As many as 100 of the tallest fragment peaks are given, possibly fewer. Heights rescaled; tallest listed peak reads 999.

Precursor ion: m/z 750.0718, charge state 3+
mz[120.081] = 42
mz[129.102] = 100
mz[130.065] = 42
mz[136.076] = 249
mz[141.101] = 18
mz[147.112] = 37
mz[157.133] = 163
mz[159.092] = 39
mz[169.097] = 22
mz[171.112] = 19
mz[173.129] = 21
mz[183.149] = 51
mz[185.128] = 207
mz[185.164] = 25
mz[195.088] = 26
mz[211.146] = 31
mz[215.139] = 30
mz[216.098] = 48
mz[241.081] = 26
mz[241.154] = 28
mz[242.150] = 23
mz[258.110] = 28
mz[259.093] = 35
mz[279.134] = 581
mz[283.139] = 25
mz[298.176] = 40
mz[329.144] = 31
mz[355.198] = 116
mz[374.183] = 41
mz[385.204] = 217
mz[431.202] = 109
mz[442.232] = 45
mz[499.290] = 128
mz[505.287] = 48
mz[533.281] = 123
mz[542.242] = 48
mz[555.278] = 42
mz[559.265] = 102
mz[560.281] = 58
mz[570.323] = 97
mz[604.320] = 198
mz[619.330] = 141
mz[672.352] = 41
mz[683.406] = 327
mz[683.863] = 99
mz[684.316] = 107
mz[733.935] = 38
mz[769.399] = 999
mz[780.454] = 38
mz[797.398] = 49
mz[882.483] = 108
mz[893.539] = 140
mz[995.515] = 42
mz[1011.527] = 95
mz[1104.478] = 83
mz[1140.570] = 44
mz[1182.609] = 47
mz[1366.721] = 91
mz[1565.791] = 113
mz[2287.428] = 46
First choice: IAAGEKIPLSQEEIPLQGHAF
Est. probability: 0.99
Modifications: none; Calculated monoisotopic mass: 2247.1899 Da; Cleavages seen: 14 of 20; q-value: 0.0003; Source protein: Methylcrotonoyl-CoA carboxylase subunit alpha, mitochondrial (Mccc1, Q99MR8); Location: 358-378; Species: Mus musculus; Measured neutral mass: 2247.194 Da; Termini: one end was not made by the enzyme
Assignments:
120.081  immonium F
157.133  a2
183.149  IP-CO internal
185.128  b2
195.088  GH internal
211.146  IP internal
216.098  SQ internal
241.081  EE-H2O internal
242.150  LQ internal
258.110  QE internal
259.093  EE internal
298.176  PLS internal
329.144  AAGE internal
374.183  y3
385.204  y7++
431.202  y4
442.232  b5
533.281  PLQGH internal
542.242  y5-NH3
555.278  PLSQE internal
559.265  y5
570.323  b6
604.320  PLQGHA internal
672.352  y6
683.406  b7
683.863  b13++
684.316  PLSQEE internal
769.399  y7
780.454  b8
882.483  y8
893.539  b9
1011.527  y9
1140.570  y10
1366.721  b13
1565.791  y14

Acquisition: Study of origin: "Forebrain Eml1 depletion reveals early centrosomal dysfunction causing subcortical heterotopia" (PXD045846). Source organism: Mus musculus. Cleavage enzyme: trypsin. Fragment spectra were generated by HCD and measured on Q Exactive.